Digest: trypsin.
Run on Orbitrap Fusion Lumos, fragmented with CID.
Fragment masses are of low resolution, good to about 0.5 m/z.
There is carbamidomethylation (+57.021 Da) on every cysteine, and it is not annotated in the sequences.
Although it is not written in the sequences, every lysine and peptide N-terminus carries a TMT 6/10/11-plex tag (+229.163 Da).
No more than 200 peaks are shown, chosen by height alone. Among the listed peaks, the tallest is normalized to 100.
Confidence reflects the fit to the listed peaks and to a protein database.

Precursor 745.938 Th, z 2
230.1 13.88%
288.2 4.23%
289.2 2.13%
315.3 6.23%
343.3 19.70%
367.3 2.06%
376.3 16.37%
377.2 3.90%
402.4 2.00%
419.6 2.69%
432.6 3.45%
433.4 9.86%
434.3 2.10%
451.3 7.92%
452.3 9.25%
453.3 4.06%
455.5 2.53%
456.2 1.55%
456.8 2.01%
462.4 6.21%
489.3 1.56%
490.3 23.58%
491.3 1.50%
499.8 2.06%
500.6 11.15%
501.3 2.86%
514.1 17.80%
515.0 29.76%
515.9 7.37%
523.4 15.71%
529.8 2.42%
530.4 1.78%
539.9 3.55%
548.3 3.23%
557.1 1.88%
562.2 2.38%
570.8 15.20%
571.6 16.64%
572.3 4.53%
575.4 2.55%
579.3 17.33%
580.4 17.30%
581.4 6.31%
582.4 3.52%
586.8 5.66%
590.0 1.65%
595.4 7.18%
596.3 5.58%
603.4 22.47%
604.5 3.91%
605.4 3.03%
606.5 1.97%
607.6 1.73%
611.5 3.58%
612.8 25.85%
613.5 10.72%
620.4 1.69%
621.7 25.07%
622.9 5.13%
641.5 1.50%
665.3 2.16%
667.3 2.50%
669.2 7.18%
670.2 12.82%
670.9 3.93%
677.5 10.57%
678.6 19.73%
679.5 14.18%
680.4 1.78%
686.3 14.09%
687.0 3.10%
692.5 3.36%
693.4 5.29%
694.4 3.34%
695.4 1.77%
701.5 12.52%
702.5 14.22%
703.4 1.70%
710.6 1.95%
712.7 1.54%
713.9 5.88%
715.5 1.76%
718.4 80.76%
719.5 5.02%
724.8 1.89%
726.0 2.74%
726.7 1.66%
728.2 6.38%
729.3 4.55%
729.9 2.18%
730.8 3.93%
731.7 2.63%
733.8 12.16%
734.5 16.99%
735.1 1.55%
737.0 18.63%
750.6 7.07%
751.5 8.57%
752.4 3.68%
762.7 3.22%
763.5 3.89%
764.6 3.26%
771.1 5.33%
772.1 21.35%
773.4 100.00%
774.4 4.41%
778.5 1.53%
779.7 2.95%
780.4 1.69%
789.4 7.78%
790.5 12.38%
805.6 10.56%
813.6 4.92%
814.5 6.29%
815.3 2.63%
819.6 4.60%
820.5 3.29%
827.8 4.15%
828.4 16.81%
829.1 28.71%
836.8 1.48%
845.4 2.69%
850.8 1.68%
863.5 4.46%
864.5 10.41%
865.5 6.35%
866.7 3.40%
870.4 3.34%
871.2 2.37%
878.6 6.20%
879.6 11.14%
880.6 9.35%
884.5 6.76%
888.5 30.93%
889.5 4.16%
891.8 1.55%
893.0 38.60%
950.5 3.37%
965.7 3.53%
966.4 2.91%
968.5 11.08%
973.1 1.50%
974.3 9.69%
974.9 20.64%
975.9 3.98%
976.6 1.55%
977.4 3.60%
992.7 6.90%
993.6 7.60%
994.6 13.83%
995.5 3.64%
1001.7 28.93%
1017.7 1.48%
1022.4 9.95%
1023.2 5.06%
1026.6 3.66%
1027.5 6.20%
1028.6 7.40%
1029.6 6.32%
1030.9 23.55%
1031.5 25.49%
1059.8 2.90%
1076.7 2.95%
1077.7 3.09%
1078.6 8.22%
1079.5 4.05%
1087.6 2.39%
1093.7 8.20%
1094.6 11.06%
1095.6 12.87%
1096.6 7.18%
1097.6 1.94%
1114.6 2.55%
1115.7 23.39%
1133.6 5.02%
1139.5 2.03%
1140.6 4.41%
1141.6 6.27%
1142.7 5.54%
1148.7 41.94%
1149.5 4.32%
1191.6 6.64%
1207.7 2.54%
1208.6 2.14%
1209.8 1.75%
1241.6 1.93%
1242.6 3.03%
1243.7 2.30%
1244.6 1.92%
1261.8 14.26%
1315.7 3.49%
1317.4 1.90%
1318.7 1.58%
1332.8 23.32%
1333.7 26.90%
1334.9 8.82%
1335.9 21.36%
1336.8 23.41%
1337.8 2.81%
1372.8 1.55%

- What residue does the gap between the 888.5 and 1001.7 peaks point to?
  The difference is 113.2, which corresponds to leucine or isoleucine (L/I), residue mass 113.1.

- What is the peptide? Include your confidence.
    LFLDSYFK, probability 0.99

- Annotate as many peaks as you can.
  * 376.3 = y1
* 523.4 = y2
* 773.4 = y4
* 888.5 = y5
* 1001.7 = y6
* 1148.7 = y7
* 343.3 = b1
* 490.3 = b2
* 603.4 = b3
* 718.4 = b4
* 968.5 = b6
* 1115.7 = b7
* 950.5 = b6-H2O
* 315.3 = a1
* 462.4 = a2
* 575.4 = a3
* 737.0 = parent-H2O++
* 377.2 = y1 isotope
* 491.3 = b2 isotope
* 604.5 = b3 isotope
* 719.5 = b4 isotope
* 774.4 = y4 isotope
* 889.5 = y5 isotope